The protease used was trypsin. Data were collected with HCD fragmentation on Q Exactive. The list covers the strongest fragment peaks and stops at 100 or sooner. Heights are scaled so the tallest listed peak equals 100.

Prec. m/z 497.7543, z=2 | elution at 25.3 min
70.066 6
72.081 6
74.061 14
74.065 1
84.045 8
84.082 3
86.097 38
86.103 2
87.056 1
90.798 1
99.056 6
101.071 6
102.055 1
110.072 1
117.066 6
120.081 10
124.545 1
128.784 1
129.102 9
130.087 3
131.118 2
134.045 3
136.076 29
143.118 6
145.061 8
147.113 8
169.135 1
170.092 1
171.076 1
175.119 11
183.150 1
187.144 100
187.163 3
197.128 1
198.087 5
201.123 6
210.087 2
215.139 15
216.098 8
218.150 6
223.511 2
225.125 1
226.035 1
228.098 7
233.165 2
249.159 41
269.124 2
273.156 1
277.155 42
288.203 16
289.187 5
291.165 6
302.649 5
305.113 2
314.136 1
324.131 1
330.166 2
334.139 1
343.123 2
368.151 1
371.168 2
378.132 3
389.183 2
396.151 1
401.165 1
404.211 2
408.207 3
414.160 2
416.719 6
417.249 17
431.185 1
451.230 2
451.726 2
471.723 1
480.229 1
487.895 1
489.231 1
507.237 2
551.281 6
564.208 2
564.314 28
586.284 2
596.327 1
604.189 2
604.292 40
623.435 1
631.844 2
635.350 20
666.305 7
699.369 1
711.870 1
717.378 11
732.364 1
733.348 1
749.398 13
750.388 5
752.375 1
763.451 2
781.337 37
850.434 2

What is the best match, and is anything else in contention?
GSTNAFELR (90%)

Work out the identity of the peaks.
{"74.061": "imm(T)", "84.045": "imm(E-H2O)", "86.097": "imm(L/I)", "87.056": "imm(N)", "102.055": "imm(E)", "117.066": "a2", "120.081": "imm(F)", "145.061": "b2", "175.119": "y1", "228.098": "b3-H2O", "288.203": "y2", "343.123": "b4-NH3", "414.160": "b5-NH3", "416.719": "y7-H2O++", "417.249": "y3", "431.185": "b5", "564.314": "y4", "635.350": "y5", "732.364": "y6-NH3", "749.398": "y6", "850.434": "y7"}

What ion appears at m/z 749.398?
The peak at m/z 749.398 comes from y6, that is, the last 6 residues (NAFELR), charge 1+.

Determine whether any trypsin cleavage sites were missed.
Missed sites: 0.

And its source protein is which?
Thymidylate synthase (PSYICH_LOCUS6536, A0A9P0GDT3), residues 166 to 174.